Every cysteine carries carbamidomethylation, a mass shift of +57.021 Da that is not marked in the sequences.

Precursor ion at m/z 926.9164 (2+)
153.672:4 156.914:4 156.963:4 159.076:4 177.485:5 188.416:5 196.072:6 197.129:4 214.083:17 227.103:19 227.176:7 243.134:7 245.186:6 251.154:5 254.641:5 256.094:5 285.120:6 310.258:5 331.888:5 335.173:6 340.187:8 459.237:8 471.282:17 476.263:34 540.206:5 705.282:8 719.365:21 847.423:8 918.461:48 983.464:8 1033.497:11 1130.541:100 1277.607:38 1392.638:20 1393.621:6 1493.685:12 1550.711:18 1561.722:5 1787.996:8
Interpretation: GSSAGTDFPDAQGWPRGF
Assignment confidence: 99%
Mods: none; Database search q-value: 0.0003; Organism: Caenorhabditis elegans; Residues the ladder does not order: G1-A4, G13-W14, P15-F18
Fragment assignments:
159.08: int(SA)
214.08: b3-18
285.12: b4-18
459.24: y4-17
476.26: y4
705.28: b8-18
719.37: y6
847.42: y7
918.46: y8
1033.50: y9
1130.54: y10
1277.61: y11
1392.64: y12
1493.69: y13
1550.71: y14

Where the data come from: The analysed material came from Caenorhabditis elegans. Experimental condition: strain: syp-4::ha(ie29); gfp::cosa-1(meIs8); genotype: HA-tagged SYP-4, GFP-tagged COSA-1; material: meiotic nuclei from germline; time: young adult (48 hours after L1); medium: peptone-enriched nematode growth medium with E. coli OP50; treatment: bait: anti-HA antibody (SYP-4::HA); extract: anti-HA immunoprecipitation, in-gel digestion. The protease used was chymotrypsin.